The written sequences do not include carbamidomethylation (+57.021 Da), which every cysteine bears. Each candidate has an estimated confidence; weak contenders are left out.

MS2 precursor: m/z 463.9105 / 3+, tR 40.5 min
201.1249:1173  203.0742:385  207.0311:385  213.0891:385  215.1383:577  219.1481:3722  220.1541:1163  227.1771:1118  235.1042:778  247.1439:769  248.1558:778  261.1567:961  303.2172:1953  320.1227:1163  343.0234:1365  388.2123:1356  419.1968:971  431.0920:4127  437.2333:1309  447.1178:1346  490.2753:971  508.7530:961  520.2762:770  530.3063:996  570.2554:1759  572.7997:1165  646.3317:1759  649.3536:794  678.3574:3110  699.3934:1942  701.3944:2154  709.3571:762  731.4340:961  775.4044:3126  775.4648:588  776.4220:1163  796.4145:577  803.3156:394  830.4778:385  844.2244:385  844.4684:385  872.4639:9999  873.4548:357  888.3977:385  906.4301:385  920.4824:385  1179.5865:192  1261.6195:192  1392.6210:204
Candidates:
- VFDGVPPPYDKR (confident)
Formula: C65H96N16O18 | Share of listed intensity explained: 46% | Backbone bonds with an ion: 6 of 11 | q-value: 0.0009 | Order taken from the database: V1-F2, D3-G4, P8-D10, K11-R12
Ion assignments:
219.1481	a2
220.1541	a2 13C
247.1439	b2
303.2172	y2
320.1227	int. FDG
388.2123	y6++
419.1968	b4
570.2554	int. PPPYD
678.3574	y5
775.4044	y6
872.4639	y7

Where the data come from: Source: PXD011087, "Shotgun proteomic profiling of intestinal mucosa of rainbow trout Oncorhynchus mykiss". Taxonomy: Oncorhynchus mykiss. Conditions of this sample: material: posterior intestinal mucosa; treatment: Yersinia ruckeri biotype 2 (A7959-11) bath exposure; time: 3 days post exposure; extract: FASP tryptic digest. Digestion protease: trypsin. Run on TripleTOF 5600.